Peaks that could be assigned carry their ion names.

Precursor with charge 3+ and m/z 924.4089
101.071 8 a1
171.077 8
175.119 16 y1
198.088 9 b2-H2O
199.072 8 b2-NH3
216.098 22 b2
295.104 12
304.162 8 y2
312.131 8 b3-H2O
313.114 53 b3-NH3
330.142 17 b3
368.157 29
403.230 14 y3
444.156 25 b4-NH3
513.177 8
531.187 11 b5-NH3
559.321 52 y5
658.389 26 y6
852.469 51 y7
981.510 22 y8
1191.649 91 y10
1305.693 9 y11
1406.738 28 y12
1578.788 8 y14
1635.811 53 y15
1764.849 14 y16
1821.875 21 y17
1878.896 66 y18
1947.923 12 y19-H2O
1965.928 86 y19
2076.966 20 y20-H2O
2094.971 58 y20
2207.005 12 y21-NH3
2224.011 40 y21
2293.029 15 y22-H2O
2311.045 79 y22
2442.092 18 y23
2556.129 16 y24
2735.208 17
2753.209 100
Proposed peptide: QSNMSEESGGEGGDTNPLEH[+57.0215]VGVVER - fairly confident, 90%
Formula: C110H175N35O47S | Calculated monoisotopic mass: 2770.2100 Da | Precursor mass error: -1.9 ppm | Explained intensity: 85% | Bonds covered: 21 of 25 | From protein: Sodium stibogluconate resistance protein (Tb07.27E10.660, Q57ZF5) | Organism: Trypanosoma brucei | Measured neutral mass: 2770.205 Da | Stretches of unproven order: Q1-S2, G13-D14, P17-L18, G22-V23

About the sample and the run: Derived from Trypanosoma brucei. The study asks which proteins lie close to the flagellar tip protein CARP3, which is needed for social motility and tsetse fly salivary gland colonization in Trypanosoma brucei. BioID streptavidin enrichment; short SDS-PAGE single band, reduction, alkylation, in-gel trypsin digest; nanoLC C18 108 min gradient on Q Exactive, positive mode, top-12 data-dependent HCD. Sample conditions: material: cells; time: bloodstream form. Proteolysis: trypsin. Instrument = Q Exactive. Fragment peaks have been charge-reduced to 1+ wherever their charge could be determined.